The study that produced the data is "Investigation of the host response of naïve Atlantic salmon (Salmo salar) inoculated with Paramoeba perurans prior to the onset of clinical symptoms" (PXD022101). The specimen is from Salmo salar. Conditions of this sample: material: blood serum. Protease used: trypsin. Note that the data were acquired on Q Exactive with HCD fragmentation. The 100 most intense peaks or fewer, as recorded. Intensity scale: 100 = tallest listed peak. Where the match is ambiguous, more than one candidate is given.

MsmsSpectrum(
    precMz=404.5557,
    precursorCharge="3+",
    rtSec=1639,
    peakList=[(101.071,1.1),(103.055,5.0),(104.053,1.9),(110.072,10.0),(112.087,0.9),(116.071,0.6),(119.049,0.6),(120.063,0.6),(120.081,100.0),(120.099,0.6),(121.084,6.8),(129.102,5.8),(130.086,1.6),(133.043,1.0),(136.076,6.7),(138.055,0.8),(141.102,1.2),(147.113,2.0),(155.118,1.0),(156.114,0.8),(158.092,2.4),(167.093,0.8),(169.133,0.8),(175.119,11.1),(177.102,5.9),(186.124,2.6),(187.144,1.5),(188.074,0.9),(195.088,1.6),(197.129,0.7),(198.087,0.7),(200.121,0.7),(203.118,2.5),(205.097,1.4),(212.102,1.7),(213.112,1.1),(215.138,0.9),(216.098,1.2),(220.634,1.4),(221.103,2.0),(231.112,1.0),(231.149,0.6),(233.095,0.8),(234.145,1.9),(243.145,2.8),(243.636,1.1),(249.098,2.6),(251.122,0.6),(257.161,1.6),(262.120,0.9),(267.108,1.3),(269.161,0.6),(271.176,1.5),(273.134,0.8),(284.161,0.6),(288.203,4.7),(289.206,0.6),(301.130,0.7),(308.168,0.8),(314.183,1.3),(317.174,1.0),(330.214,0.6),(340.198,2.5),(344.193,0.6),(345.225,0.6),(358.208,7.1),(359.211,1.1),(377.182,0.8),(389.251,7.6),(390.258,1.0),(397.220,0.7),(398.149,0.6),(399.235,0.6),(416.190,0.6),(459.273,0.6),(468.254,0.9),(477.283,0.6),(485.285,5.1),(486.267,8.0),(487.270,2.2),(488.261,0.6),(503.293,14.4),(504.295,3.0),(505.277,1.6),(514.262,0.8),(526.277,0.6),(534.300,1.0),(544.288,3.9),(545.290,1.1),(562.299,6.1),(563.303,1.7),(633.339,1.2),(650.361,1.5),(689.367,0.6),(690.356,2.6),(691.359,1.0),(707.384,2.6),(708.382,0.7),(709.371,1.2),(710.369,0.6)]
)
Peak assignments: 175.119 (y1), 288.203 (y2), 389.251 (y3), 503.293 (y4), 650.361 (y5), 707.384 (y6), 186.124 (b2), 358.208 (b4), 505.277 (b5), 562.299 (b6), 709.371 (b7), 158.092 (y1-NH3), 271.176 (y2-NH3), 485.285 (y4-H2O), 486.267 (y4-NH3), 243.145 (y4-H2O^2), 243.636 (y4-NH3^2), 633.339 (y5-NH3), 317.174 (y5-NH3^2), 689.367 (y6-H2O), 690.356 (y6-NH3), 269.161 (b3-H2O), 340.198 (b4-H2O), 544.288 (b6-H2O), 330.214 (a4), 477.283 (a5), 534.300 (a6), 177.102 (int. FG-CO), 187.144 (int. TL-CO), 197.129 (int. TL-H2O), 198.087 (int. NT-H2O), 205.097 (int. FG), 215.138 (int. TL), 216.098 (int. NT), 262.120 (int. FN), 377.182 (int. GTAF), 112.087 (immonium R-NH3), 120.081 (immonium F), 121.084 (immonium F iso1), 289.206 (y2 iso1), 359.211 (b4 iso1), 487.270 (y4-NH3 iso1), 504.295 (y4 iso1), 545.290 (b6-H2O iso1), 563.303 (b6 iso1), 691.359 (y6-NH3 iso1), 708.382 (y6 iso1), 710.369 (b7 iso1)
Assignment: KGTAFGFNTLR
Assignment confidence: 0.99
PTMs: none | Precursor mass error: -0.5 ppm | Bonds covered: 8 of 10 | Source protein: Serotransferrin (LOC106599563, A0A1S3R1U4) | Species: Salmo salar | Neutral mass: 1210.645 Da